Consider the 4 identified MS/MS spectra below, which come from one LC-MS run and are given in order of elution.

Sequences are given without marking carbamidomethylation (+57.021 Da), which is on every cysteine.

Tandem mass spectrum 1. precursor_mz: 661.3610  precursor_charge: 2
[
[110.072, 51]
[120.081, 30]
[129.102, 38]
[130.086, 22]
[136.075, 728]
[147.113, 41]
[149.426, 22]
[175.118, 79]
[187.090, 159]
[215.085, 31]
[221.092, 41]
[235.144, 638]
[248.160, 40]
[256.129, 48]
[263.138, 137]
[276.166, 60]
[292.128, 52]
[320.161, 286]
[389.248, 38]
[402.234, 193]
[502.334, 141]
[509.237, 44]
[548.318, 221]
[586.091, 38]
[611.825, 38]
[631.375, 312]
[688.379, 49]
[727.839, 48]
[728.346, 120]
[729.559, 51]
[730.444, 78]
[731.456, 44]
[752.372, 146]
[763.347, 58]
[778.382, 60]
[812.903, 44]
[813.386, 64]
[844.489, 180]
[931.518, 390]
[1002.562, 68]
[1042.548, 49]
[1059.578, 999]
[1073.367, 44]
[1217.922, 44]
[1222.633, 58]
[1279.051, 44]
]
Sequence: VYGASNVELITR
Est. probability: 0.99
Calculated monoisotopic mass: 1320.7038 Da
Error: +2.8 ppm
Peak labels: 136.075 (imm. Y), 175.118 (y1), 221.092 (int YG), 235.144 (a2), 263.138 (b2), 276.166 (y2), 292.128 (int YGA), 320.161 (b3), 389.248 (y3), 502.334 (y4), 611.825 (y11++), 631.375 (y5), 730.444 (y6), 844.489 (y7), 931.518 (y8), 1002.562 (y9), 1042.548 (y10-NH3), 1059.578 (y10), 1222.633 (y11)

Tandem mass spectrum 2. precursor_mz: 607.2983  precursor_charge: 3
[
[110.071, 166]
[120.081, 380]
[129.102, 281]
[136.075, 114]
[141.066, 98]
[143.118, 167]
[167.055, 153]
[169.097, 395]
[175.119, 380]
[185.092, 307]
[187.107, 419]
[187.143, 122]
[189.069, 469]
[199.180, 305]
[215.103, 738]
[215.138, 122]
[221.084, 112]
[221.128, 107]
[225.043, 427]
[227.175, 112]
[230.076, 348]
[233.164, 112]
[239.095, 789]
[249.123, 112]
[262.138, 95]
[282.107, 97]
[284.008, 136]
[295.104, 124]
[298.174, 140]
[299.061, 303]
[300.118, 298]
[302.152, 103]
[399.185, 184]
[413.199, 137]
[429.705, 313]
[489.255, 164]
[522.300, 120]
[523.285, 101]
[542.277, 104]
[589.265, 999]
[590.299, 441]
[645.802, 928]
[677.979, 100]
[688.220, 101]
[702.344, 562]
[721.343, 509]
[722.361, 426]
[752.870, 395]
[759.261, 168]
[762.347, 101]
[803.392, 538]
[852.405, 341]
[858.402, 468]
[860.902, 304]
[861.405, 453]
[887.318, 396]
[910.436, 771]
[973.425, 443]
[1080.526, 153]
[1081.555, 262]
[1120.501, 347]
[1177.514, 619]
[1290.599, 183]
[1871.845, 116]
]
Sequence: VDTTLLGFDHMTWQR
Est. probability: 0.99
Calculated monoisotopic mass: 1818.8723 Da
Error: +0.4 ppm
Peak labels: 110.071 (imm. H), 120.081 (imm. F), 175.119 (y1), 187.107 (a2), 187.143 (int TL-CO), 199.180 (int LL-CO), 215.103 (b2), 215.138 (int TL), 227.175 (int LL), 399.185 (b4-H2O), 429.705 (y6++), 489.255 (y3), 589.265 (y9++), 590.299 (y4), 645.802 (y10++), 702.344 (y11++), 721.343 (y5), 752.870 (y12++), 803.392 (y13++), 852.405 (y14-NH3++), 858.402 (y6), 860.902 (y14++), 861.405 (y14++ 13C), 910.436 (precursor++), 973.425 (y7), 1120.501 (y8), 1177.514 (y9), 1290.599 (y10)

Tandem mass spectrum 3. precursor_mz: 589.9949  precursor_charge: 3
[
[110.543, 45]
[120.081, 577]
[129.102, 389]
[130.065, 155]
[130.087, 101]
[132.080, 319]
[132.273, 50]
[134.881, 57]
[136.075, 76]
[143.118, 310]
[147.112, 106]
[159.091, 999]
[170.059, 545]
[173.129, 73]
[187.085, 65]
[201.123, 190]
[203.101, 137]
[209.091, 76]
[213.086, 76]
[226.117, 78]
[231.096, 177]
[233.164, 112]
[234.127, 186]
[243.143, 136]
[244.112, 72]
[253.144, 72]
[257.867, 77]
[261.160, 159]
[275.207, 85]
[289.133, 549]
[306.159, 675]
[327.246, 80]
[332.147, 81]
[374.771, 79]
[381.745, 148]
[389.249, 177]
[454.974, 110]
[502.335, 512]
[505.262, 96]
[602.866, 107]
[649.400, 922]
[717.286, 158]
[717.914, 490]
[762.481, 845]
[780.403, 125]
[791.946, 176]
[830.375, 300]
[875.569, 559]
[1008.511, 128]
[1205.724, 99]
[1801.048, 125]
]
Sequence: [Acetyl]-WFTDTSIILFLNKK
Est. probability: 0.99
Calculated monoisotopic mass: 1766.9607 Da
Error: +1.2 ppm
Peak labels: 120.081 (imm. F), 129.102 (y1-H2O), 130.087 (y1-NH3), 147.112 (y1), 159.091 (imm. W), 173.129 (int SI-CO), 201.123 (int SI), 233.164 (int LF-CO), 243.143 (int NK), 261.160 (int LF), 275.207 (y2), 381.745 (y6++), 389.249 (y3), 502.335 (y4), 649.400 (y5), 762.481 (y6), 875.569 (y7)

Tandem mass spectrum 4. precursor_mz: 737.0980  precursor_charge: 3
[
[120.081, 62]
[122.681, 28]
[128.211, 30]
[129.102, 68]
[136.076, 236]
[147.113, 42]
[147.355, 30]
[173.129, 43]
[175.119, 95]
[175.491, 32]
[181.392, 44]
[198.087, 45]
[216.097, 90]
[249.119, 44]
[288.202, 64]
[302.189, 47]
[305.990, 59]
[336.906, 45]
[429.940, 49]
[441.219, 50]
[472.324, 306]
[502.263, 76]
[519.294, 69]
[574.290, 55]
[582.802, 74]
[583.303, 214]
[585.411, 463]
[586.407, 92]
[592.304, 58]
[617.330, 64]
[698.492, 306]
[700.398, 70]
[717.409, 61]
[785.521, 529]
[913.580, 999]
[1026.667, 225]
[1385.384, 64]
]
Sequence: QYKVVVYSNTIQSIIAIIR with an M+1 precursor
Est. probability: 0.85
Alternative assignments: other, probability 0.15
Calculated monoisotopic mass: 2207.2678 Da
Peak labels: 136.076 (imm. Y), 175.119 (y1), 198.087 (int NT-H2O), 216.097 (int NT), 288.202 (y2), 472.324 (y4), 502.263 (b4-NH3), 519.294 (b4), 582.802 (b10-H2O++), 583.303 (b10-NH3++), 585.411 (y5), 698.492 (y6), 700.398 (b6-NH3), 785.521 (y7), 913.580 (y8), 1026.667 (y9)

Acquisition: The sample under study is from Homo sapiens. The digestion used trypsin. Which fragmentation method? HCD.